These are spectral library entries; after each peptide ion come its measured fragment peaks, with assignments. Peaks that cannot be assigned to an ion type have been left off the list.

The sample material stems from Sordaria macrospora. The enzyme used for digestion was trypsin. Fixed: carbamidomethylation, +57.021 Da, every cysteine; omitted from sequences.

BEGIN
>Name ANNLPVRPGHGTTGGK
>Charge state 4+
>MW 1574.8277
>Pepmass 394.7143
m/z (Th)  Rel. Int.  Annotation
110.070  15  immonium H
129.102  37  y1-H2O
130.087  7  y1-NH3
147.112  14  y1
169.061  26  b2-NH3
186.087  31  b2
204.135  6  y2
229.094  31  int NN
261.155  19  y3
283.102  4  b3-NH3
342.177  4  int NNL
353.230  9  int PVR
362.204  19  y4
388.548  7  y12+++
463.248  6  y5
484.249  5  y10++
520.270  21  y6
533.792  24  y11++
573.808  2  y12-NH3++
582.317  100  y12++
811.405  23  y9
1145.604  9  y12-H2O
END
Confidence: 99%